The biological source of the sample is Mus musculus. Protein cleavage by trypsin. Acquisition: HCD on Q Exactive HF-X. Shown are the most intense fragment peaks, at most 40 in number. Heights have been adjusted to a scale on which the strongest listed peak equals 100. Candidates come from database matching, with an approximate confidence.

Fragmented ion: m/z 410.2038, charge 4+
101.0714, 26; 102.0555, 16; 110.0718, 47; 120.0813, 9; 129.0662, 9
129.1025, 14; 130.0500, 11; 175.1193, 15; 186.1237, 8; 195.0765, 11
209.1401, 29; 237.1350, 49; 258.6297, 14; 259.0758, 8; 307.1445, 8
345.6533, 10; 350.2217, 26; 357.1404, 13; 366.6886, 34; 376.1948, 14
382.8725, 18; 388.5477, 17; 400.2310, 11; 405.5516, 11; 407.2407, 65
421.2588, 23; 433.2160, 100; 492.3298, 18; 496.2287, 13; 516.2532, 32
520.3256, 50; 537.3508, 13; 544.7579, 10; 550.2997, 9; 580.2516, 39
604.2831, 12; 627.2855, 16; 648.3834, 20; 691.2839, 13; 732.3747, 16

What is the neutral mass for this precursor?
Multiplying (m/z − 1.00728) by 4 gives a neutral mass of 1636.786 Da.

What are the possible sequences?
VHLAEPSGDPAKEC[Carbamidomethyl]K, confident

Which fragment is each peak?
- 102.06: imm E
- 110.07: imm H
- 129.10: y(1)-H2O
- 209.14: a(2)
- 237.14: b(2)
- 307.14: y(2)
- 350.22: b(3)
- 357.14: internal PSGD
- 366.69: y(6)^2
- 421.26: b(4)
- 496.23: y(9)^2
- 544.76: y(10)^2
- 550.30: b(5)
- 732.37: y(6)
Looks chimeric with: HVIGLQM[Oxidation]GSNR, charge 3, m/z 409.88; its peaks: y(1) 175.12, y(3) 376.19, b(4) 407.24, y(4) 433.22, b(5) 520.33, y(5) 580.25, b(6) 648.38